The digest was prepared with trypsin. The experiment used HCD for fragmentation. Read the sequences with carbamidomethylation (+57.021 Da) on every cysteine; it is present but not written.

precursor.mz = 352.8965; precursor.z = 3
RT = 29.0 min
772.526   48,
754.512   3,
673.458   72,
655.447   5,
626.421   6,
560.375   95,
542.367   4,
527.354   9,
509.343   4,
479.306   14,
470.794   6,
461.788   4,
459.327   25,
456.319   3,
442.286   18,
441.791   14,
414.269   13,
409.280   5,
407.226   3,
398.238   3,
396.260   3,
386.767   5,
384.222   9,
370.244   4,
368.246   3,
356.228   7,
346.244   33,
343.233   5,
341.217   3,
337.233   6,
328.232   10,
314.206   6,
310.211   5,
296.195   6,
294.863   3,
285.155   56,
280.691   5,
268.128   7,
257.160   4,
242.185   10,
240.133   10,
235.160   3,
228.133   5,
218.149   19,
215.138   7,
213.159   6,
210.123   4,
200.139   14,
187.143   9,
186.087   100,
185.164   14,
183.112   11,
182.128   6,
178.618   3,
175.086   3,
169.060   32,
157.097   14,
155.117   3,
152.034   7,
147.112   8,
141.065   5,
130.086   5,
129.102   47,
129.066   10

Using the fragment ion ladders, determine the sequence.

Precursor at m/z 352.8965 and 3+, hence neutral mass 1055.668 Da.

From the C-terminus, the y series, with water plus one proton (19.018) as its origin:
y1 147.112: +128.094 = K
y2 218.149: +71.037 = A
y3 346.244: +128.095 = K
y4 459.327: +113.083 = L/I
y5 560.375: +101.048 = T
y6 673.458: +113.083 = L/I
y7 772.526: +99.068 = V
Step from the final y ion to the whole peptide (MH+): 284.15 = possibly Q + R

b-ion series, N-terminus onward, starting at 1.007 (a proton):
b ion 157.097: +156.090 = possibly R, or G + V
b ion 285.155: +128.058 = Q
b ion 384.222: +99.067 = V

Reading, N- to C-terminus: [156.090 Da]QVLTLKAK (unresolved stretches are given as masses). Read L as L or I.

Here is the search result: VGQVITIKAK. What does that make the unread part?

156.090: VG, 156.090 by calculation
Whole peptide: calculated 1055.670 Da, measured 1055.668.

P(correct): 99%
Assignments:
129.102 → a2
130.086 → y1-NH3
147.112 → y1
157.097 → b2
185.164 → int(VI-CO)
186.087 → int(GQ)
187.143 → int(IT-CO)
200.139 → y2-H2O
213.159 → int(VI)
215.138 → int(IT)
218.149 → y2
228.133 → int(QV)
242.185 → int(IK)
257.160 → a3
268.128 → b3-NH3
280.691 → y5 2+
285.155 → b3
296.195 → int(VIT-H2O)
314.206 → int(VIT)
328.232 → y3-H2O
337.233 → y6 2+
341.217 → int(QVI)
343.233 → int(TIK)
346.244 → y3
356.228 → a4
384.222 → b4
386.767 → y7 2+
398.238 → int(GQVI)
414.269 → int(TIKA)
441.791 → y8-H2O 2+
442.286 → y8-NH3 2+
456.319 → int(ITIK)
459.327 → y4
470.794 → y9-NH3 2+
479.306 → y9 2+
542.367 → y5-H2O
560.375 → y5
655.447 → y6-H2O
673.458 → y6
754.512 → y7-H2O
772.526 → y7